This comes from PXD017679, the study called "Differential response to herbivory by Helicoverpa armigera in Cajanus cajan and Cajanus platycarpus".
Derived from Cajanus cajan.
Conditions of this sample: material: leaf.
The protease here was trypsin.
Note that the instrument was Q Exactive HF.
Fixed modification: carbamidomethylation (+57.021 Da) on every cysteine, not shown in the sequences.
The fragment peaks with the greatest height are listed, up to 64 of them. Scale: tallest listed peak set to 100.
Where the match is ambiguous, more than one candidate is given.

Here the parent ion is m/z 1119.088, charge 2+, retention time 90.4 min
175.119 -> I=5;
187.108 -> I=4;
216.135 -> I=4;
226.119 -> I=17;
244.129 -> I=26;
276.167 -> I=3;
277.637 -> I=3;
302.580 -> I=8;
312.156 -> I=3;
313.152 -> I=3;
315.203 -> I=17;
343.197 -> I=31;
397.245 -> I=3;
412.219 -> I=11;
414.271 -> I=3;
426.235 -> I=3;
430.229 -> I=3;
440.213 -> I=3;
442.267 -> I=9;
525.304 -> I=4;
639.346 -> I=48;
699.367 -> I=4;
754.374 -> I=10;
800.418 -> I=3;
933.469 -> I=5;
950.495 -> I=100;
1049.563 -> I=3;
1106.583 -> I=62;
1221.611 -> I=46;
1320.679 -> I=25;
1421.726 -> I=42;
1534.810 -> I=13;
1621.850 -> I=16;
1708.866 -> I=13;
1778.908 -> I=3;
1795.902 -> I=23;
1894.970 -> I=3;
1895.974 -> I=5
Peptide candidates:
#1 VSGVVSSSLTVDGVPVDSYLTR - 99%
PTMs: none
Cleavages seen: 17 of 21
Protein match: V-type proton ATPase subunit C (KK1_016667, A0A151T512)
Neutral mass: 2236.161 Da
Order taken from the database: V1-S2, P15-V16, S18-L20
Matched peaks:
175.119 → y1
276.167 → y2
639.346 → y5
754.374 → y6
950.495 → y8
1049.563 → y9
1106.583 → y10
1221.611 → y11
1320.679 → y12
1421.726 → y13
1534.810 → y14
1621.850 → y15
1708.866 → y16
1795.902 → y17
1894.970 → y18
187.108 → b2
244.129 → b3
343.197 → b4
442.267 → b5
933.469 → y8-NH3
226.119 → b3-H2O
216.135 → a3
315.203 → a4
414.271 → a5
312.156 → internal PVD
1895.974 → y18 13C